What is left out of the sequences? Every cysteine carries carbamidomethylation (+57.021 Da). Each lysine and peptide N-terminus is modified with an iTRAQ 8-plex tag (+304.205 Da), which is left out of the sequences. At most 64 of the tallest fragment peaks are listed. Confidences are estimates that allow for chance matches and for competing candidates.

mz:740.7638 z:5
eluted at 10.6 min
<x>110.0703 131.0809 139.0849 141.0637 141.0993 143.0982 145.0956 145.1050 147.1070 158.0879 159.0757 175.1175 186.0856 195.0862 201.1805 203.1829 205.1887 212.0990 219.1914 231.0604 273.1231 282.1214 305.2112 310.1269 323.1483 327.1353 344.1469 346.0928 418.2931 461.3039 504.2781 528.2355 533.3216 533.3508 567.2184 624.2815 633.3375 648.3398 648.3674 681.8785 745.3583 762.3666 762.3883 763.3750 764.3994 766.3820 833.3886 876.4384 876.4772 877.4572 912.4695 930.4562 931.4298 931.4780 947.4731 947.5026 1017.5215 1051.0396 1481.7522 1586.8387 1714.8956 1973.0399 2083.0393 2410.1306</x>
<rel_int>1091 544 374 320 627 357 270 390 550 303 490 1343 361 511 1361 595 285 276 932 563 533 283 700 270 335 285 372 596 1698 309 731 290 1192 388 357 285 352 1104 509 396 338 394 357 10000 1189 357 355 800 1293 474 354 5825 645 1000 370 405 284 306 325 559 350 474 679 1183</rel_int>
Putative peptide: LDDDLASANAN[+0.9840]GHQEEQSHKPAEETVER
Match probability: 75%
Lower-ranked matches: LDDDLASANANGHQEEQSHKPAEETVER at M+1 - 10%; LDDDLASAN[+0.9840]ANGHQEEQSHKPAEETVER - 5%
Matched peaks (best match):
y1	175.1175
y4	504.2781
y6	762.3666
y7	833.3886
y8	930.4562
y9 2+	681.8785
y11	1586.8387
y12	1714.8956
y15 2+	1051.0396
y18	2410.1306
b1	418.2931
b2	533.3216
b3	648.3398
b4	763.3750
b5	876.4772
b6	947.5026
y15-H2O	2083.0393
b4-H2O	745.3583
int(AS-CO)	131.0809
int(AS-H2O)	141.0637
int(AS)	159.0757
int(AN)	186.0856
int(GH)	195.0862
int(DD)	231.0604
int(DDL)	344.1469
imm H	110.0703
cleaved tag	305.2112

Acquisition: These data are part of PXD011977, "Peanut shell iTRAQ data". This one is from Arachis hypogaea. Sample conditions: run type: fraction series; material: shell; extract: high-pH reversed-phase peptide fraction; itraq channels: mixed treatment conditions. The proteins underwent trypsin digestion. Spectrometer: TripleTOF 5600.